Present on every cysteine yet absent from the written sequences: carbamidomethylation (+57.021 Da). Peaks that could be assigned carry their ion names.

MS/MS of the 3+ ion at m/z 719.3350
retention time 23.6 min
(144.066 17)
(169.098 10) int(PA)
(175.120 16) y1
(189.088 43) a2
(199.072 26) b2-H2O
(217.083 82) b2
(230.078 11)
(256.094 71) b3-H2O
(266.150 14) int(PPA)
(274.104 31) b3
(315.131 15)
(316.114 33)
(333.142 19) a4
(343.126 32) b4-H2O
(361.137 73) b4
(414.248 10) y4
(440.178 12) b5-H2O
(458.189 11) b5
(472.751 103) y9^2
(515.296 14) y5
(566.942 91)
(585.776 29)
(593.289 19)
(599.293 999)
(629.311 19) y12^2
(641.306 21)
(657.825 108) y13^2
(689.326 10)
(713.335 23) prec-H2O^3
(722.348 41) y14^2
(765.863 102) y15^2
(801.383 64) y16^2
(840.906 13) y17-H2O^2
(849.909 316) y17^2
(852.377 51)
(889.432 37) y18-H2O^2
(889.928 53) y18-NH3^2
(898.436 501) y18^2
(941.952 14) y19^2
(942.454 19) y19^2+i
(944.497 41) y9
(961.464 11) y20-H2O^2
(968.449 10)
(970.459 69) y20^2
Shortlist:
  DTGSPPASEGPTDGSRETPAAR	99%
PTMs: none
Elemental formula: C86H138N28O37
Monoisotopic mass: 2154.9778 Da
Precursor error: +2.5 ppm
Share of listed intensity explained: 60%
Organism: Homo sapiens
Precursor neutral mass: 2154.983 Da

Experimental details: The sample material stems from Homo sapiens. Cleavage enzyme: trypsin. How were the ions fragmented? By HCD.